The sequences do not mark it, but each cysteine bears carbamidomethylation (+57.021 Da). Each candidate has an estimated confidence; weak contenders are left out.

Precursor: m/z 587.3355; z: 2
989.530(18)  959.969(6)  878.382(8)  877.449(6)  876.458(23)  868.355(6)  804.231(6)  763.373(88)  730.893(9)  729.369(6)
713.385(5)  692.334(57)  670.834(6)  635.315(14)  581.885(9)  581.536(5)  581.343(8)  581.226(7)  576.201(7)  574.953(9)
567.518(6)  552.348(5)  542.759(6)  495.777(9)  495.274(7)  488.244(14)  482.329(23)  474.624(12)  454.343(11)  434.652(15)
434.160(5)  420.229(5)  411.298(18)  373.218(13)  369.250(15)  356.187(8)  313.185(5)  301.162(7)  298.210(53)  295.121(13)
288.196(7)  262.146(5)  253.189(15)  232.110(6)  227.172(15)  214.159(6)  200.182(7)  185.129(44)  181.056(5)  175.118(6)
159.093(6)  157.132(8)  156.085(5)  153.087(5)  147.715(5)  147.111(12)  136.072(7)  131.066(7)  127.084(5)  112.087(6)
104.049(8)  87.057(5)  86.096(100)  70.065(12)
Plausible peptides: {"LALLAGFDPTR": "99%"}
Mods: none
Elemental formula: C54H88N14O15
Monoisotopic mass: 1172.6554 Da
Precursor mass error: +0.9 ppm
From protein: diaminopimelate decarboxylase (L484_008751, W9RRC0)
Residues: 152-162
Residues whose order the peaks leave open: L1-A2, P9-T10
Ions assigned:
70.065,imm. P
86.096,imm. L/I
112.087,imm. R-NH3
157.132,a2
175.118,y1
185.129,b2
298.210,b3
356.187,y3-NH3
369.250,internal ALLA
373.218,y3
411.298,b4
482.329,b5
488.244,y4
495.274,y9++
495.777,y9++ M+1
635.315,y5
692.334,y6
763.373,y7
876.458,y8
989.530,y9

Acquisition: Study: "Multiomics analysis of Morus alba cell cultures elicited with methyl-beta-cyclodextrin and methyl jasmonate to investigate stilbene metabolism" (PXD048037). The sample is from Morus alba. Morus alba cell suspension cultures were elicited with methyl-beta-cyclodextrin plus methyl jasmonate to study stilbene biosynthesis. Elicited and control cultures were sampled over a time course, and label-free proteomics was run at 24, 48 and 72 hours alongside RNA-seq used to reannotate the genome. Digestion: trypsin. Setup: 6550 iFunnel Q-TOF LC/MS, CID.